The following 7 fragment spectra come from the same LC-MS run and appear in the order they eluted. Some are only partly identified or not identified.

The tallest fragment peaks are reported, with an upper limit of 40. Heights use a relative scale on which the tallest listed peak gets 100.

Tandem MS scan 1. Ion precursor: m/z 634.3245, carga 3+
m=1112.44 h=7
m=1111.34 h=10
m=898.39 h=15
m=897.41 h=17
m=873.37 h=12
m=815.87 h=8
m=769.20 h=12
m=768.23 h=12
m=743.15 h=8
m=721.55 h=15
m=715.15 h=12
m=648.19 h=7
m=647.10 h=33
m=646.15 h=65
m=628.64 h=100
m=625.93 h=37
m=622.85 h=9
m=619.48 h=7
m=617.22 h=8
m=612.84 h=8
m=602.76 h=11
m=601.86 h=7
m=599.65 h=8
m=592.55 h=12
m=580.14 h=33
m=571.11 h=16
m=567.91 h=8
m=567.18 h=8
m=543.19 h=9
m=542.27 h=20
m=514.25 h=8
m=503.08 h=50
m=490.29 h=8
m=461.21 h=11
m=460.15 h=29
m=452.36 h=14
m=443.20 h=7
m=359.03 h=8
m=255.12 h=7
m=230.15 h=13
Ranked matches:
* (tmt)-VNVPEESRN(deam)GETSPR (confidence 0.99)
Fragment matches:
m=1112.44 h=7 [?]
m=1111.34 h=10 [?]
m=898.39 h=15 [?]
m=897.41 h=17 [b6+]
m=873.37 h=12 [?]
m=815.87 h=8 [b13++]
m=769.20 h=12 [?]
m=768.23 h=12 [b5+]
m=743.15 h=8 [?]
m=721.55 h=15 [b11++]
m=715.15 h=12 [?]
m=648.19 h=7 [?]
m=647.10 h=33 [y6+ isotope]
m=646.15 h=65 [y6+]
m=628.64 h=100 [?]
m=625.93 h=37 [?]
m=622.85 h=9 [y11-H2O++]
m=619.48 h=7 [b9-H2O++]
m=617.22 h=8 [?]
m=612.84 h=8 [?]
m=602.76 h=11 [?]
m=601.86 h=7 [?]
m=599.65 h=8 [?]
m=592.55 h=12 [?]
m=580.14 h=33 [?]
m=571.11 h=16 [b8++ or y5-H2O+]
m=567.91 h=8 [?]
m=567.18 h=8 [y10++]
m=543.19 h=9 [b3+ isotope]
m=542.27 h=20 [b3+]
m=514.25 h=8 [a3+]
m=503.08 h=50 [y9++]
m=490.29 h=8 [?]
m=461.21 h=11 [y4+ isotope]
m=460.15 h=29 [y4+]
m=452.36 h=14 [?]
m=443.20 h=7 [b2+]
m=359.03 h=8 [y3+]
m=255.12 h=7 [y2-NH3+]
m=230.15 h=13 [?]

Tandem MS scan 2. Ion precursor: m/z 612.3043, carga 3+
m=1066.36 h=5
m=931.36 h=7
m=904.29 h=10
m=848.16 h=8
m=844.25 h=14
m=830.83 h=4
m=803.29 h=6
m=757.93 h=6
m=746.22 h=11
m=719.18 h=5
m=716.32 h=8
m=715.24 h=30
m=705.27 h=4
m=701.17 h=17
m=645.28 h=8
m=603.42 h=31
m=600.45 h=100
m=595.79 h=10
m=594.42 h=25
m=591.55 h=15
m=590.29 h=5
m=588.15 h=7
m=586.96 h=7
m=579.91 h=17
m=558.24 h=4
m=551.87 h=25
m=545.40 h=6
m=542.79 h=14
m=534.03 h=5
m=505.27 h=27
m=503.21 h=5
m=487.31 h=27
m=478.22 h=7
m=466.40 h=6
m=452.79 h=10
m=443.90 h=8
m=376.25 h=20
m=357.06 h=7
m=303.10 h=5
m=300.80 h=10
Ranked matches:
* (tmt)-VN(deam)NSTGTSEDPSLQR (confidence 0.60)
* (tmt)-VNN(deam)STGTSEDPSLQR (confidence 0.40)
Localization is not certain.
Fragment matches under the best match:
m=1066.36 h=5 [?]
m=931.36 h=7 [y8+]
m=904.29 h=10 [b7+]
m=848.16 h=8 [?]
m=844.25 h=14 [y7+]
m=830.83 h=4 [b14++]
m=803.29 h=6 [b6+]
m=757.93 h=6 [b13-H2O++]
m=746.22 h=11 [b5+]
m=719.18 h=5 [?]
m=716.32 h=8 [y6+ isotope]
m=715.24 h=30 [y6+]
m=705.27 h=4 [?]
m=701.17 h=17 [b12-H2O++]
m=645.28 h=8 [b4+]
m=603.42 h=31 [?]
m=600.45 h=100 [y5+]
m=595.79 h=10 [y11++]
m=594.42 h=25 [?]
m=591.55 h=15 [?]
m=590.29 h=5 [?]
m=588.15 h=7 [?]
m=586.96 h=7 [?]
m=579.91 h=17 [?]
m=558.24 h=4 [b3+]
m=551.87 h=25 [b9-H2O++]
m=545.40 h=6 [y10++]
m=542.79 h=14 [?]
m=534.03 h=5 [?]
m=505.27 h=27 [?]
m=503.21 h=5 [y4+]
m=487.31 h=27 [b8-H2O++]
m=478.22 h=7 [?]
m=466.40 h=6 [?]
m=452.79 h=10 [b7++]
m=443.90 h=8 [?]
m=376.25 h=20 [?]
m=357.06 h=7 [?]
m=303.10 h=5 [y2+]
m=300.80 h=10 [y5++]

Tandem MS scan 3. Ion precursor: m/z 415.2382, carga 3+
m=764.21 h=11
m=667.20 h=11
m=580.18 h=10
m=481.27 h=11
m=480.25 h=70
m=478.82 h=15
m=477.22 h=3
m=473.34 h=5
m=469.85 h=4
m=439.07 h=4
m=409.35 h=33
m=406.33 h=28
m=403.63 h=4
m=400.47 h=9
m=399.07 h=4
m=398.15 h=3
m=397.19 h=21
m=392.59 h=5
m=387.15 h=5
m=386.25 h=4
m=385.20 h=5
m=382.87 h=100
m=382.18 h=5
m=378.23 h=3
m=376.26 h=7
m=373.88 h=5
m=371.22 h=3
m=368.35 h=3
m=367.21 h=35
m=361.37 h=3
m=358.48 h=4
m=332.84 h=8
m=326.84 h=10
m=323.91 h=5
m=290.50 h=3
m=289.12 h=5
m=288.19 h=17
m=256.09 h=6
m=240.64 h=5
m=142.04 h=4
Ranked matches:
* (tmt)-HLPSYELR (confidence 0.98)
Fragment matches:
m=764.21 h=11 [y6+]
m=667.20 h=11 [y5+]
m=580.18 h=10 [y4+]
m=481.27 h=11 [b2+ isotope]
m=480.25 h=70 [b2+]
m=478.82 h=15 [b6++]
m=477.22 h=3 [?]
m=473.34 h=5 [?]
m=469.85 h=4 [?]
m=439.07 h=4 [y7++]
m=409.35 h=33 [prec-H2O+++]
m=406.33 h=28 [?]
m=403.63 h=4 [?]
m=400.47 h=9 [?]
m=399.07 h=4 [y3-H2O+]
m=398.15 h=3 [?]
m=397.19 h=21 [?]
m=392.59 h=5 [?]
m=387.15 h=5 [?]
m=386.25 h=4 [?]
m=385.20 h=5 [?]
m=382.87 h=100 [y6++]
m=382.18 h=5 [?]
m=378.23 h=3 [?]
m=376.26 h=7 [?]
m=373.88 h=5 [?]
m=371.22 h=3 [?]
m=368.35 h=3 [b1+ isotope]
m=367.21 h=35 [b1+]
m=361.37 h=3 [?]
m=358.48 h=4 [?]
m=332.84 h=8 [b4++]
m=326.84 h=10 [?]
m=323.91 h=5 [?]
m=290.50 h=3 [y4++]
m=289.12 h=5 [?]
m=288.19 h=17 [y2+]
m=256.09 h=6 [?]
m=240.64 h=5 [b2++]
m=142.04 h=4 [?]

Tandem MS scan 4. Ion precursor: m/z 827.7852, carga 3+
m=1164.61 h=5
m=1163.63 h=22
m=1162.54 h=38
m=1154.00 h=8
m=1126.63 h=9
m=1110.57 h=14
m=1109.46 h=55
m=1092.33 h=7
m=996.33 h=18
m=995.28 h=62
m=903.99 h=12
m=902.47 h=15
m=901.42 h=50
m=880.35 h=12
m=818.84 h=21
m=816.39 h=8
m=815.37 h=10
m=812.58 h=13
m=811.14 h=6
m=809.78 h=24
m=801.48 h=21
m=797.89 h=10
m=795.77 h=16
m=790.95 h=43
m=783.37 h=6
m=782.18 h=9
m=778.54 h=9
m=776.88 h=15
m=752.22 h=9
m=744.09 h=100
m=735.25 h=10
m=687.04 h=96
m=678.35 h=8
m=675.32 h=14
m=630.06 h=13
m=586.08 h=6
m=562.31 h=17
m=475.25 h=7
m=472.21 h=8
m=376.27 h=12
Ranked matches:
* (tmt)-SC(cam)FQQN(deam)NNK(tmt)PEISVK(tmt) (confidence 0.70)
* (tmt)-SC(cam)FQQNN(deam)NK(tmt)PEISVK(tmt) (confidence 0.25)
Localization is not certain.
Fragment matches under the best match:
m=1164.61 h=5 [?]
m=1163.63 h=22 [?]
m=1162.54 h=38 [?]
m=1154.00 h=8 [?]
m=1126.63 h=9 [?]
m=1110.57 h=14 [b7+ isotope]
m=1109.46 h=55 [b7+]
m=1092.33 h=7 [b7-NH3+]
m=996.33 h=18 [b6+ isotope]
m=995.28 h=62 [b6+]
m=903.99 h=12 [b11++]
m=902.47 h=15 [y6+ isotope]
m=901.42 h=50 [y6+]
m=880.35 h=12 [b5+]
m=818.84 h=21 [?]
m=816.39 h=8 [?]
m=815.37 h=10 [?]
m=812.58 h=13 [?]
m=811.14 h=6 [?]
m=809.78 h=24 [?]
m=801.48 h=21 [y10++]
m=797.89 h=10 [?]
m=795.77 h=16 [?]
m=790.95 h=43 [b9++]
m=783.37 h=6 [?]
m=782.18 h=9 [b9-H2O++ or b9-NH3++]
m=778.54 h=9 [?]
m=776.88 h=15 [?]
m=752.22 h=9 [b4+]
m=744.09 h=100 [y9++]
m=735.25 h=10 [b4-NH3+ or y9-H2O++]
m=687.04 h=96 [y8++]
m=678.35 h=8 [?]
m=675.32 h=14 [y4+]
m=630.06 h=13 [y7++]
m=586.08 h=6 [?]
m=562.31 h=17 [y3+]
m=475.25 h=7 [y2+]
m=472.21 h=8 [?]
m=376.27 h=12 [y1+]

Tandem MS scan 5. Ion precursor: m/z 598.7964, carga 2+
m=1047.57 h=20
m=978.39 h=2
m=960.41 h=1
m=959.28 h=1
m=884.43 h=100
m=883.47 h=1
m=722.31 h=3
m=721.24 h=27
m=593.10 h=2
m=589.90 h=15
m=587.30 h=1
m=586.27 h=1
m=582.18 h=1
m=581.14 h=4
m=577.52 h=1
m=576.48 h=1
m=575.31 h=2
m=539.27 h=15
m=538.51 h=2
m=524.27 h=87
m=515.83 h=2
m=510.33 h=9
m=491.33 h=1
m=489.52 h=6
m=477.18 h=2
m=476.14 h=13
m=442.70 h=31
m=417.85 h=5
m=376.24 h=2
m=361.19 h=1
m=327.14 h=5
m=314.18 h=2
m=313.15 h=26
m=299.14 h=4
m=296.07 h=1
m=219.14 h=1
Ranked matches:
* (tmt)-YSLQYYM (confidence 0.98)
Fragment matches:
m=1047.57 h=20 [b6+]
m=978.39 h=2 [?]
m=960.41 h=1 [?]
m=959.28 h=1 [?]
m=884.43 h=100 [b5+]
m=883.47 h=1 [?]
m=722.31 h=3 [b4+ isotope]
m=721.24 h=27 [b4+]
m=593.10 h=2 [?]
m=589.90 h=15 [prec-H2O++]
m=587.30 h=1 [?]
m=586.27 h=1 [?]
m=582.18 h=1 [?]
m=581.14 h=4 [?]
m=577.52 h=1 [?]
m=576.48 h=1 [?]
m=575.31 h=2 [b3-H2O+]
m=539.27 h=15 [?]
m=538.51 h=2 [?]
m=524.27 h=87 [?]
m=515.83 h=2 [?]
m=510.33 h=9 [?]
m=491.33 h=1 [?]
m=489.52 h=6 [?]
m=477.18 h=2 [y3+ isotope]
m=476.14 h=13 [y3+]
m=442.70 h=31 [?]
m=417.85 h=5 [?]
m=376.24 h=2 [?]
m=361.19 h=1 [?]
m=327.14 h=5 [?]
m=314.18 h=2 [?]
m=313.15 h=26 [y2+]
m=299.14 h=4 [?]
m=296.07 h=1 [?]
m=219.14 h=1 [?]

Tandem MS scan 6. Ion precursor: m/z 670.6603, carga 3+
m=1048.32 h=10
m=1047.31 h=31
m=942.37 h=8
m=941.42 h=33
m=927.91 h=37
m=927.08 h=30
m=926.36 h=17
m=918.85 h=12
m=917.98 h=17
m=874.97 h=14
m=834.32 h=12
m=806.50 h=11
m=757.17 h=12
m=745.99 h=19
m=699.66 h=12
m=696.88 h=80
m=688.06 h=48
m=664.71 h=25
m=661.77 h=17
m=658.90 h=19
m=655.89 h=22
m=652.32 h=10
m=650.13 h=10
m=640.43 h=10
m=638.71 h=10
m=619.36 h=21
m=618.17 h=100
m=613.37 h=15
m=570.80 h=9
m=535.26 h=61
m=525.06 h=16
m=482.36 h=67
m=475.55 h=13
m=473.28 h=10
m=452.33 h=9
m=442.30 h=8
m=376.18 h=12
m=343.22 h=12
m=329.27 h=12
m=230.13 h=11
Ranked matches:
* (tmt)-IC(cam)DQWDALGSLTHSR plus a sodium ion in place of a proton (+21.982 Da), site not determined (confidence 0.90)
Fragment matches:
m=1048.32 h=10 [?]
m=1047.31 h=31 [?]
m=942.37 h=8 [y9+ isotope]
m=941.42 h=33 [y9+]
m=927.91 h=37 [?]
m=927.08 h=30 [?]
m=926.36 h=17 [?]
m=918.85 h=12 [?]
m=917.98 h=17 [?]
m=874.97 h=14 [b13++]
m=834.32 h=12 [y14++]
m=806.50 h=11 [b12++]
m=757.17 h=12 [y7+]
m=745.99 h=19 [?]
m=699.66 h=12 [b10++]
m=696.88 h=80 [y12++]
m=688.06 h=48 [?]
m=664.71 h=25 [prec-H2O+++]
m=661.77 h=17 [?]
m=658.90 h=19 [?]
m=655.89 h=22 [b9++]
m=652.32 h=10 [?]
m=650.13 h=10 [?]
m=640.43 h=10 [?]
m=638.71 h=10 [?]
m=619.36 h=21 [b3+ isotope]
m=618.17 h=100 [b3+]
m=613.37 h=15 [y5+]
m=570.80 h=9 [b7++]
m=535.26 h=61 [b6++]
m=525.06 h=16 [?]
m=482.36 h=67 [?]
m=475.55 h=13 [?]
m=473.28 h=10 [?]
m=452.33 h=9 [?]
m=442.30 h=8 [?]
m=376.18 h=12 [?]
m=343.22 h=12 [b1+]
m=329.27 h=12 [?]
m=230.13 h=11 [?]

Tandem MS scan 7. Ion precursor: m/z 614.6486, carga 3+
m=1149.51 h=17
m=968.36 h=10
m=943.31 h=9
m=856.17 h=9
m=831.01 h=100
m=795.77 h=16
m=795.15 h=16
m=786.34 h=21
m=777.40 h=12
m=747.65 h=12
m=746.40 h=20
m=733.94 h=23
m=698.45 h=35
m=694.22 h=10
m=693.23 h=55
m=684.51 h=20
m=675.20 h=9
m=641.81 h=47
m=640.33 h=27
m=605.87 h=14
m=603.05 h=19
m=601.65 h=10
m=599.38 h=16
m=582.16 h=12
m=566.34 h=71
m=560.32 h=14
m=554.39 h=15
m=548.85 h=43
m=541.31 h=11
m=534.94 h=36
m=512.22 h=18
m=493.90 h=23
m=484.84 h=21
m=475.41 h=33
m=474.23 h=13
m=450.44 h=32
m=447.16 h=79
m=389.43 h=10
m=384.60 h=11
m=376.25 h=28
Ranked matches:
* (tmt)-MIPSQISYPASQGAY (confidence 0.90)
Fragment matches:
m=1149.51 h=17 [b8+]
m=968.36 h=10 [?]
m=943.31 h=9 [y9+]
m=856.17 h=9 [y8+]
m=831.01 h=100 [b14++]
m=795.77 h=16 [b13++]
m=795.15 h=16 [?]
m=786.34 h=21 [b5+]
m=777.40 h=12 [?]
m=747.65 h=12 [?]
m=746.40 h=20 [?]
m=733.94 h=23 [?]
m=698.45 h=35 [?]
m=694.22 h=10 [y7+ isotope]
m=693.23 h=55 [y7+]
m=684.51 h=20 [?]
m=675.20 h=9 [?]
m=641.81 h=47 [?]
m=640.33 h=27 [b4-H2O+]
m=605.87 h=14 [?]
m=603.05 h=19 [?]
m=601.65 h=10 [?]
m=599.38 h=16 [?]
m=582.16 h=12 [?]
m=566.34 h=71 [b8-H2O++]
m=560.32 h=14 [?]
m=554.39 h=15 [?]
m=548.85 h=43 [?]
m=541.31 h=11 [?]
m=534.94 h=36 [?]
m=512.22 h=18 [?]
m=493.90 h=23 [b7++]
m=484.84 h=21 [b7-H2O++]
m=475.41 h=33 [?]
m=474.23 h=13 [b2+]
m=450.44 h=32 [b6++]
m=447.16 h=79 [?]
m=389.43 h=10 [?]
m=384.60 h=11 [?]
m=376.25 h=28 [?]

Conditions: The sample was taken from Homo sapiens. Sample details: material: cells (streptavidin-enriched proximity-labeled proteins); genotype: doxycycline-inducible AT1R-APEX overexpression; extract: biotin-streptavidin enrichment; method: TMT multiplexed labeling, Orbitrap. The digest was prepared with trypsin. Fragmentation = CID. Expect fragment mass errors of up to 0.5 m/z.